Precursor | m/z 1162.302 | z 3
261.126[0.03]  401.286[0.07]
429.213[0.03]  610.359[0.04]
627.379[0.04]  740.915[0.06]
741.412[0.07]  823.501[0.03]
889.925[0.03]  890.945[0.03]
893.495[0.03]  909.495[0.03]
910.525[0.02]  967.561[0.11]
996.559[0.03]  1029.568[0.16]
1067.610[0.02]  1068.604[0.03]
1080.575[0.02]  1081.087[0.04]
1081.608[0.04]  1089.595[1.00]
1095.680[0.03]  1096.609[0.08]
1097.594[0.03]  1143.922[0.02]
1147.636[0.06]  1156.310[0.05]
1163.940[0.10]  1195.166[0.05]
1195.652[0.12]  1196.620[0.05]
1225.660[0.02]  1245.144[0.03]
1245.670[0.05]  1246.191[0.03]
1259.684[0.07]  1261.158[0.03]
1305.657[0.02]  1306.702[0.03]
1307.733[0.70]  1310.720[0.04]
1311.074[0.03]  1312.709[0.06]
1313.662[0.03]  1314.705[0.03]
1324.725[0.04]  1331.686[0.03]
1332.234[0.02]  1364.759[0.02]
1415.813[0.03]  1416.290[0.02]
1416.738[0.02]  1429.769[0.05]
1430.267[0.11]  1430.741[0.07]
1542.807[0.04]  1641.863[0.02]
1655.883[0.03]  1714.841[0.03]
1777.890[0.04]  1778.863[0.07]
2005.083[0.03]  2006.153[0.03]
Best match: VLADTVAAVRVPDPAVTVTERVEEGSPVPELLR
Confidence in the match: 0.90
Calculated mass: 3483.8937 Da
Bonds covered: 14 of 32
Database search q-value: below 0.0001
Source protein: Stress-inducible protein putative adenine nucleotide-binding domain (FRAAL4243, Q0RHY8)
Protein's organism: Frankia alni
Residues the ladder does not order: V1-A8, V9-R10, P12-D13, P14-E20, P27-V28, P29-E30
Matched peaks: y3 (401.286), y5-NH3 (610.359), y5 (627.379), y13^2 (740.915), b8 (741.412), y7 (823.501), y8-NH3 (893.495), y8 (910.525), y9 (967.561), y18-H2O^2 (996.559), y20-H2O^2 (1080.575), b21^2 (1081.087), y20^2 (1089.595), y10 (1096.609), prec-H2O^3 (1156.310), b23^2 (1195.166), y22^2 (1195.652), y11 (1225.660), y23^2 (1245.144), b24^2 (1259.684), y12-H2O (1306.702), b13 (1307.733), y24-NH3^2 (1314.705), y12 (1324.725), b26^2 (1331.686), b28^2 (1429.769), b28^2 iso1 (1430.267), b30^2 (1542.807), b32^2 (1655.883), b20 (2005.083)

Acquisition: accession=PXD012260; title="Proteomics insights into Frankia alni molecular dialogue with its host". The sample was sourced from Frankia alni ACN14a. The digesting enzyme was trypsin. Data acquired on Q Exactive.